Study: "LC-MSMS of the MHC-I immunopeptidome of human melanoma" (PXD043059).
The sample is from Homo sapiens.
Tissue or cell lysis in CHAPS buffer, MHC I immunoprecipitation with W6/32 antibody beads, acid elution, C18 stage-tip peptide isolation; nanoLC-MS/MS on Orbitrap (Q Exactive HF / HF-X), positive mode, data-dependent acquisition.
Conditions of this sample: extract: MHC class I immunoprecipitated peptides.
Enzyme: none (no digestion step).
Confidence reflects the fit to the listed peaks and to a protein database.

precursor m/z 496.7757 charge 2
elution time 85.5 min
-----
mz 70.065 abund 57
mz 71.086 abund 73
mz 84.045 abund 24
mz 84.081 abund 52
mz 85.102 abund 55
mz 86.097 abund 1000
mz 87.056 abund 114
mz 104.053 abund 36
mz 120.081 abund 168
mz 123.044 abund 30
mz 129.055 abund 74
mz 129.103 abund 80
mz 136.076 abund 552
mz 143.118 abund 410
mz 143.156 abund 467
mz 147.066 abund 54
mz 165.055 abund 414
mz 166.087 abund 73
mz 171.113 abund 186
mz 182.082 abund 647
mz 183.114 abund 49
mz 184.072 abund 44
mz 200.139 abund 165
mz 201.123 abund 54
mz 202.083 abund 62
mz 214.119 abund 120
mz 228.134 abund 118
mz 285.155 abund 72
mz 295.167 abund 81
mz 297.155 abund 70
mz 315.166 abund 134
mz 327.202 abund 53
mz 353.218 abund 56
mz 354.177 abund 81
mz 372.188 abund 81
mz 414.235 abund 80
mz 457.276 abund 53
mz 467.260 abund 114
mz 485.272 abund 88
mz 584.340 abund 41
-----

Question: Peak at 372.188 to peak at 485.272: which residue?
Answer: They sit 113.084 apart, and that matches leucine or isoleucine (L/I) (residue mass 113.084).

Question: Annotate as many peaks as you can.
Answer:
- 182.08: y1
- 295.17: y2
- 171.11: b2
- 285.16: b3
- 372.19: b4
- 485.27: b5
- 584.34: b6
- 354.18: b4-H2O
- 467.26: b5-H2O
- 143.12: a2
- 457.28: a5
- 183.11: internal SL-H2O
- 184.07: internal NS-H2O
- 200.14: internal NL-CO
- 201.12: internal SL
- 202.08: internal NS
- 214.12: internal VN
- 228.13: internal NL
- 297.16: internal NSL-H2O
- 315.17: internal NSL
- 327.20: internal LVN
- 414.24: internal VNSL
- 86.10: imm. L/I
- 87.06: imm. N
- 136.08: imm. Y

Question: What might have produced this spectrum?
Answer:
1. AVNSLVNLY: good

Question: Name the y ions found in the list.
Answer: y1 and y2.

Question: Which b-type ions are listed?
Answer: b2, b3, b4, b5 and b6.

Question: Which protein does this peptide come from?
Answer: Ferritin light chain (FTL, P02792), residues 16 to 24.